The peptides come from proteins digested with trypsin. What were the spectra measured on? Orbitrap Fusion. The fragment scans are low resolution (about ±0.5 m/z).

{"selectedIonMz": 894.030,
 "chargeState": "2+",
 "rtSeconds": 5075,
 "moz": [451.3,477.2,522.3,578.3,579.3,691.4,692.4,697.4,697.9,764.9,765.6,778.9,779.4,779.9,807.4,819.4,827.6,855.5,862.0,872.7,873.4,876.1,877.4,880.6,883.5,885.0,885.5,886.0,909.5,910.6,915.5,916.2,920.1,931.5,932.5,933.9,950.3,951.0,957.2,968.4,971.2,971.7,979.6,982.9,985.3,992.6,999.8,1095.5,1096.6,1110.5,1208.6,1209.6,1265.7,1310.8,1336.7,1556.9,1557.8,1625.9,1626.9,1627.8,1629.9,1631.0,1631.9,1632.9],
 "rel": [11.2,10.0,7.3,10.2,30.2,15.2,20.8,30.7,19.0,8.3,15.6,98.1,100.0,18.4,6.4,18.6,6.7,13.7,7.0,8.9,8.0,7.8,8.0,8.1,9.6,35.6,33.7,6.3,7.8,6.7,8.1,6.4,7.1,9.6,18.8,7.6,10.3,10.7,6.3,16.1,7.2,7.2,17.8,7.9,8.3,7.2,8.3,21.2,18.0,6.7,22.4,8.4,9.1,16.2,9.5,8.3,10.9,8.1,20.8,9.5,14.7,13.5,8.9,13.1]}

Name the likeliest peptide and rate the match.
[TMTpro]-GDTIQLYLGAK[TMTpro]
Confidence: 0.99

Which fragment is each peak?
[(451.3, "y1"), (477.2, "b2"), (522.3, "y2"), (578.3, "b3"), (579.3, "y3"), (691.4, "b4"), (692.4, "y4"), (819.4, "b5"), (855.5, "y5"), (885.0, "precursor-H2O²⁺"), (915.5, "b6-NH3"), (932.5, "b6"), (1095.5, "b7"), (1096.6, "y7"), (1208.6, "b8"), (1209.6, "b8+i"), (1265.7, "b9"), (1310.8, "y9"), (1336.7, "b10")]

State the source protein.
BPI fold-containing family B member 1 (BPIFB1, A0A5F8A3R2), residues 288 to 298; it is shared, with other genes numbering 1.

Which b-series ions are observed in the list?
b2, b3, b4, b5, b6, b7, b8, b9 and b10.

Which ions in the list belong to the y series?
y1, y2, y3, y4, y5, y7 and y9.